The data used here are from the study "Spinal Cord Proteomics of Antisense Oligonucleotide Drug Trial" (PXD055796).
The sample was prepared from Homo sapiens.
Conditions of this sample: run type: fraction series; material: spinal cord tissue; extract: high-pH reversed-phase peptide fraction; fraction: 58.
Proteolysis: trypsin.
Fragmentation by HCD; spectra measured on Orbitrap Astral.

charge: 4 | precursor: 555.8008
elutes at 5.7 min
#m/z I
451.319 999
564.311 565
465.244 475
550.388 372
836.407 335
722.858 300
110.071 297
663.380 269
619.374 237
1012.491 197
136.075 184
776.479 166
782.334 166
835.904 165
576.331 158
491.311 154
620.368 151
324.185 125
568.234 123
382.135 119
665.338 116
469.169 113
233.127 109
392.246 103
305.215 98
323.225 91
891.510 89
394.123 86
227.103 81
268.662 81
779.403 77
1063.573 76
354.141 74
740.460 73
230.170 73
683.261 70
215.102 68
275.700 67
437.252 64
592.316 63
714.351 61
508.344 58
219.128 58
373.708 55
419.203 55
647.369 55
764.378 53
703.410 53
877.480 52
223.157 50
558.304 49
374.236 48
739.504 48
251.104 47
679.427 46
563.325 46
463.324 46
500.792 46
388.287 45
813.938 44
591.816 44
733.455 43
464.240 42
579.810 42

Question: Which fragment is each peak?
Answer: 451.319 (y1); 550.388 (y2); 275.700 (y2^2); 679.427 (y3); 776.479 (y4); 891.510 (y5); 779.403 (y11^2); 465.244 (b1); 564.311 (b2); 663.380 (b3); 877.480 (b5); 1063.573 (b7); 665.338 (b9^2); 722.858 (b10^2); 835.904 (b12^2); 591.816 (b8-18^2); 437.252 (a1); 215.102 (internal VD); 227.103 (internal PE); 354.141 (internal SHE); 382.135 (internal HED); 469.169 (internal SHED); 110.071 (imm H); 305.215 (intact tag); 592.316 (b8-18^2 13C)

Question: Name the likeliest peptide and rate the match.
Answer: [+304.2071]-C[+57.0215]VVVDVSHEDPEVK[+304.2071]
Confidence in the match: high

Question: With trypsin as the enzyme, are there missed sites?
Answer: Count: 0.